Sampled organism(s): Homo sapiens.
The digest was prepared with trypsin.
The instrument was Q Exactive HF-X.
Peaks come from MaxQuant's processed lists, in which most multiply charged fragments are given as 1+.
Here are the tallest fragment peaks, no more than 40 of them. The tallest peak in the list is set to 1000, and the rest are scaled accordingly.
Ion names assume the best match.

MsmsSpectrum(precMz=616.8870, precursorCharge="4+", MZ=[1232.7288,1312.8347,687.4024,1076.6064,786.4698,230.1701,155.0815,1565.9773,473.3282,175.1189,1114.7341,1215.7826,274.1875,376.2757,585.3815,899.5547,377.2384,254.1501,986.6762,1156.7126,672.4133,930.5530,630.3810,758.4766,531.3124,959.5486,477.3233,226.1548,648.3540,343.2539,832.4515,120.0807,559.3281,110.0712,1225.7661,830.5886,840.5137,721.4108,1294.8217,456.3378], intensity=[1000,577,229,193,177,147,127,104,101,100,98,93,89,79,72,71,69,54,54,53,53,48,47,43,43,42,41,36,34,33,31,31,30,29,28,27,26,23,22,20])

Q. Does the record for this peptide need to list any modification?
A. Yes - a TMT 6/10/11-plex tag on the N-terminus, a TMT 6/10/11-plex tag on K17 and a TMT 6/10/11-plex tag on K19.

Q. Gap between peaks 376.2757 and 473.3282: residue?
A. Between the peaks lies a gap of 97.0525, matching proline (P), for which the residue mass is 97.0528.

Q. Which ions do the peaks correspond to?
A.
y9: 1312.8347
b5: 687.4024
b6: 786.4698
cleaved tag: 230.1701
int PG: 155.0815
y12: 1565.9773
y2: 473.3282
y7: 1114.7341
y8: 1215.7826
y1: 376.2757
b7: 899.5547
b1: 377.2384
int PGV: 254.1501
y5: 986.6762
b4: 630.3810
a6: 758.4766
b3: 531.3124
immonium F: 120.0807
y3: 830.5886
y9-H2O: 1294.8217

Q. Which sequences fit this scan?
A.
- [TMT6plex]-FPGVGVLPGVPTGAGVK[TMT6plex]PK[TMT6plex]: near certain

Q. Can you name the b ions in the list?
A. b1, b3, b4, b5, b6 and b7.

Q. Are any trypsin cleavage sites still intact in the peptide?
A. Zero.

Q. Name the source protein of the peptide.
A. Elastin (ELN, P15502), residues 160 to 178.